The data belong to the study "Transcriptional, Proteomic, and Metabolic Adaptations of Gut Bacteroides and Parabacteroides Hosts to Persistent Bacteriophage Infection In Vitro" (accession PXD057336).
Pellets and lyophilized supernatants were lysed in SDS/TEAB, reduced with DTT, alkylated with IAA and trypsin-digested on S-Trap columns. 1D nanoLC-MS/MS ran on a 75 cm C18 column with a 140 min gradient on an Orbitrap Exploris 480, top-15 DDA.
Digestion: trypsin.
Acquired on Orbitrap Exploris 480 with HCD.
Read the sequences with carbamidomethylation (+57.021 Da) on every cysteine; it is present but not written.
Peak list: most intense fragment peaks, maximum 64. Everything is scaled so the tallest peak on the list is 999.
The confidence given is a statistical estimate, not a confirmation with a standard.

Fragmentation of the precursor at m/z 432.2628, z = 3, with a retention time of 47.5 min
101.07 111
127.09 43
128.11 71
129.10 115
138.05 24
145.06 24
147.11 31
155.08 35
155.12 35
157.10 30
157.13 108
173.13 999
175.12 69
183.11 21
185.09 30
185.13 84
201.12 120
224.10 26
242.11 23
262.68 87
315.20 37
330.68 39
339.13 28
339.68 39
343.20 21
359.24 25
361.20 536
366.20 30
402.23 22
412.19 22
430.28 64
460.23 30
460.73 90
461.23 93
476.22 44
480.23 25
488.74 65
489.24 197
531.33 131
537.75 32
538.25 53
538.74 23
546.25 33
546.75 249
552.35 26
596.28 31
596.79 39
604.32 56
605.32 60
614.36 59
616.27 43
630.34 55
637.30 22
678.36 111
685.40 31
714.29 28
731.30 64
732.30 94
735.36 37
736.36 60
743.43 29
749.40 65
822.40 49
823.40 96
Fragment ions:
ion	m/z
y1 +K	147.11
y3 +PA	315.20
y4 +S	402.23
y6 +VE	630.34
y7 +I	743.43
b5	552.35
y1-18	129.10
y2-17	201.12
ID: PKNLVIVESPAK (strong)
Mods: none | Matched intensity: 9% | Backbone bonds with an ion: 5 of 11 | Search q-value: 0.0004 | From protein: DNA topoisomerase 1 (topA, A0A139L1X4) | Position in protein: 12-23 | Organism: Bacteroides intestinalis | Residues whose order the peaks leave open: P1-V5, V7-E8, P10-A11
Likely also present: LAM[Oxidation]TAAIR (2+, m/z 431.74): y1 175.12, b2 185.13, y3 359.24, y4 430.28, y6 678.36, y7 749.40